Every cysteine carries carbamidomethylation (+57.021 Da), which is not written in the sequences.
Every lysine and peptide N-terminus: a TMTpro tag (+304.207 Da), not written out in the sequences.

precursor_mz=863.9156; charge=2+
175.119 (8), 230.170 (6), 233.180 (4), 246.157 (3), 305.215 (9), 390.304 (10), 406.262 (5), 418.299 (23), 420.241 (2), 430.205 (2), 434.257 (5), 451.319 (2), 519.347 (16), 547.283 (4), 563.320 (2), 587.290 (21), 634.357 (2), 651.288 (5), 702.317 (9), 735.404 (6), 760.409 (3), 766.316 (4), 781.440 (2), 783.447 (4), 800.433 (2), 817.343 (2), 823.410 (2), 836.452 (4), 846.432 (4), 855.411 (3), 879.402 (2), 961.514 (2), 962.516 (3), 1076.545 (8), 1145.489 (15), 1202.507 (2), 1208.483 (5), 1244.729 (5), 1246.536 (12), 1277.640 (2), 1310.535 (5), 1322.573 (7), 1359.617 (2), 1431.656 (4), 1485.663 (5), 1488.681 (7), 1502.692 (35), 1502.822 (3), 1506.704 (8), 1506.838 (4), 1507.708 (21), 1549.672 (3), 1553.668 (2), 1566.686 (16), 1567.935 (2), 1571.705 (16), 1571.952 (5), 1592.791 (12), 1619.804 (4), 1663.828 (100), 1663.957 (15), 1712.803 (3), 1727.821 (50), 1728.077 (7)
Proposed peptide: ITPTEDDGM[Oxidation]NSAR
Match confidence: secure
Formula: C63[13C]7H116N18[15N]2O28S; Calculated monoisotopic mass: 1725.8164 Da; Explained intensity: 24%; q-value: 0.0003; Organism: Python bivittatus; Observed mass: 1725.817 Da; Stretches of unproven order: P3-D6, G8-S11
Interpreted peaks: 175.119 -> y1, 246.157 -> y2, 305.215 -> cleaved tag, 390.304 -> a1, 418.299 -> b1, 430.205 -> y4-NH3, 519.347 -> b2, 587.290 -> y6-CH4SO, 651.288 -> y6, 702.317 -> y7-CH4SO, 766.316 -> y7, 817.343 -> y8-CH4SO, 855.411 -> p-NH3^2+, 961.514 -> b6, 962.516 -> b6 M+1, 1076.545 -> b7, 1208.483 -> y11

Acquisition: Sampled organism(s): Python bivittatus. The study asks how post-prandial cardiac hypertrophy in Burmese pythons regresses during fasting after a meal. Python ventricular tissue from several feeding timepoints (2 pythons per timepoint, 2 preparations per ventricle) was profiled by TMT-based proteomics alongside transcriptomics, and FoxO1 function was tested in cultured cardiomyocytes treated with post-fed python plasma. Recorded for this sample: material: heart ventricle tissue; mixed: pooled feeding timepoints (TMT multiplex). The proteins had been digested by trypsin. The instrument was Q Exactive HF-X. Where isotope peaks gave a fragment's charge, it was converted to its singly charged m/z.